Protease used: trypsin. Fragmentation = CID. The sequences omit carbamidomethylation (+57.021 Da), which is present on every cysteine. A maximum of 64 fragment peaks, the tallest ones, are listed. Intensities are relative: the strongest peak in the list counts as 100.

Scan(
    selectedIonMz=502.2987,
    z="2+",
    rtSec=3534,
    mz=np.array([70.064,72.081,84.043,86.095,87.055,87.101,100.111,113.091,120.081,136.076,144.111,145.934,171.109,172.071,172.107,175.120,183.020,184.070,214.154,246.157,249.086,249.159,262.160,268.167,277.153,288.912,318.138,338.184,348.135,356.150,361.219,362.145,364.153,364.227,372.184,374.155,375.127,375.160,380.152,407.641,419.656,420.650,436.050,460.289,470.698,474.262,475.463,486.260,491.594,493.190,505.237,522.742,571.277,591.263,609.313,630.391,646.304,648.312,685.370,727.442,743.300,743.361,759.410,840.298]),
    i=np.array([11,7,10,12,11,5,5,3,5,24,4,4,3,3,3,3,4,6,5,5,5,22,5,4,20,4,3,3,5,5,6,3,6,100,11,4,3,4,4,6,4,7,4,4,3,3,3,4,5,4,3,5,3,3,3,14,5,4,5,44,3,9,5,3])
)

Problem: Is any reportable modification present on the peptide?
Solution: Nope.

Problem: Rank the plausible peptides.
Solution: YLPGLVVSR 95%

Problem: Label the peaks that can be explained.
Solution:
mz,ion
70.064,imm. P
72.081,imm. V
86.095,imm. L/I
136.076,imm. Y
175.120,y1
249.159,a2
268.167,int LPG
277.153,b2
361.219,y3
364.227,y7++
460.289,y4
630.391,y6
727.442,y7

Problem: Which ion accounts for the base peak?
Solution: For m/z 364.227, the assignment is y7++: the last 7 residues (PGLVVSR), charge 2+.

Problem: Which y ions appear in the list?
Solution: y1, y3, y4, y6 and y7.